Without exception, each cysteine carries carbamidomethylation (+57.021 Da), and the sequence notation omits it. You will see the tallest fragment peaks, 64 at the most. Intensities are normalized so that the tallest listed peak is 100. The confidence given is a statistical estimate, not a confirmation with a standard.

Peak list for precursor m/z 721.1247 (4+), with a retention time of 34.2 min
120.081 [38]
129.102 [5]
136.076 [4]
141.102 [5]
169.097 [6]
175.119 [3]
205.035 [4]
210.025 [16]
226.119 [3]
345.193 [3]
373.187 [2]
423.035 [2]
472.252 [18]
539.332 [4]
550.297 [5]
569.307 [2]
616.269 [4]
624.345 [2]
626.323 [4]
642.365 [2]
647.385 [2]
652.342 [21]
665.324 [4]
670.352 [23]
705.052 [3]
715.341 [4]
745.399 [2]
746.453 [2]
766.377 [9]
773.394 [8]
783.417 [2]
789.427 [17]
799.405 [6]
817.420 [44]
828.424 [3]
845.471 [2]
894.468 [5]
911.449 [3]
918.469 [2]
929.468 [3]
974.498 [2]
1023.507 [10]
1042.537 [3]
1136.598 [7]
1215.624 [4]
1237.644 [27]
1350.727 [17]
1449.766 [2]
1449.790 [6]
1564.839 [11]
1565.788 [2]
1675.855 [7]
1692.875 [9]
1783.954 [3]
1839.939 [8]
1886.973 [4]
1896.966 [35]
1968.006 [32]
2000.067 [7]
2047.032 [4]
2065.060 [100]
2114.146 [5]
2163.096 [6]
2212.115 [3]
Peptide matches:
1) VRTDPTFPAGFQDVITIEKTDEVFR	0.99
PTMs: none
Molecular formula: C130H201N33O41
Theoretical neutral mass: 2880.4658 Da
Explained intensity: 81%
Bond coverage: 19 of 24
Protein: 40S ribosomal protein S4 (ACA1_097000, L8GJ32)
Protein positions: 54-78
Ion assignments: b2-NH3++ (120.08), PA-CO internal (141.10), PA internal (169.10), y1 (175.12), PAG internal (226.12), FPAG internal (373.19), b4 (472.25), y4 (550.30), b5 (569.31), PAGFQD internal (616.27), b6-H2O (652.34), y5 (665.32), b6 (670.35), y6 (766.38), a7 (789.43), b7-H2O (799.41), b7 (817.42), y7 (894.47), y8 (1023.51), b10 (1042.54), y9 (1136.60), y10 (1237.64), y11 (1350.73), y12 (1449.79), y13 (1564.84), y14-NH3 (1675.86), y14 (1692.88), y15 (1839.94), y16 (1896.97), y17 (1968.01), y18-H2O (2047.03), y18 (2065.06), y19 (2212.12)

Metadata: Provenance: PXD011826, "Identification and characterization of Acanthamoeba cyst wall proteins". organism=Acanthamoeba castellanii str. Neff. Proteomic identification of cyst wall proteins of Acanthamoeba castellanii from purified mature cyst walls. Biological replicates were digested in solution or in gel with trypsin or chymotrypsin and analysed by LC-MS/MS to identify lectin families. Experimental condition: strain: Neff; material: purified mature cyst walls. Protease used: trypsin.